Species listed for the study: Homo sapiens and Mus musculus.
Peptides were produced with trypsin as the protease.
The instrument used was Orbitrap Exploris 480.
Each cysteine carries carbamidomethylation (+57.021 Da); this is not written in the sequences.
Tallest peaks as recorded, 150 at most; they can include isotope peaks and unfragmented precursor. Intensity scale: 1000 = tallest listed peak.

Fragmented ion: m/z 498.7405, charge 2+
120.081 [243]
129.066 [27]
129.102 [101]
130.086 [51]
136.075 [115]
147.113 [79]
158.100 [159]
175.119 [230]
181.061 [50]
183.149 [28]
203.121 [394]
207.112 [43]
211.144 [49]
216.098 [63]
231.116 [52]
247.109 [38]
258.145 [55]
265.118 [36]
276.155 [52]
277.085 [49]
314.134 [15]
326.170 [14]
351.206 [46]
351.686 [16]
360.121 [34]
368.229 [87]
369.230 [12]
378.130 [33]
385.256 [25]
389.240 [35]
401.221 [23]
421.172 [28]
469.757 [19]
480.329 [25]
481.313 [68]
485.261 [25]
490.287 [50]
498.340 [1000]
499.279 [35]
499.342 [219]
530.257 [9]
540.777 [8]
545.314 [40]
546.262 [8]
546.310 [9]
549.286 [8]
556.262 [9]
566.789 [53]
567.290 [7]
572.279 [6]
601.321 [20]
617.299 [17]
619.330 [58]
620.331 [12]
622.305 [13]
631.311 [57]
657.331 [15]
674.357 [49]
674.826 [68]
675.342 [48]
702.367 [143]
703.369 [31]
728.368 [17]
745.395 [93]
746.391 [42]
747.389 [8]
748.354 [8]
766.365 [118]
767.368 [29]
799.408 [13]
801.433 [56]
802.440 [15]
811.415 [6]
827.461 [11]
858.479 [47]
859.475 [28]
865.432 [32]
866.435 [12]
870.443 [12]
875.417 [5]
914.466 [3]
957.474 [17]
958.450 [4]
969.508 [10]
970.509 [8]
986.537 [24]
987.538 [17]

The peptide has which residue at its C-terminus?
K, lysine.

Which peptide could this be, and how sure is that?
MVM[Oxidation]ETIEK
Assignment confidence: 99%

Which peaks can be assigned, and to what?
203.121 a2
702.367 y6-CH4SO
766.365 y6
129.102 y1-H2O
147.113 y1
619.330 y5
801.433 y7-CH4SO
258.145 y2-H2O
231.116 b2
276.155 y2
130.086 y1-NH3
490.287 y4
389.240 y3
360.121 internal M[Oxidation]ET-H2O
378.130 internal M[Oxidation]ET
865.432 y7
703.369 y6-CH4SO M+1
767.368 y6 M+1
601.321 y5-H2O
657.331 b6-CH4SO
802.440 y7-CH4SO M+1
866.435 y7 M+1
620.331 y5 M+1
748.354 y6-H2O
Probable co-eluting peptide: SQYEQLAEQNRK/3 at m/z 498.58, with b2 216.098, y4 545.314, y5 674.357, y6 745.395, y7 858.479, y8 986.537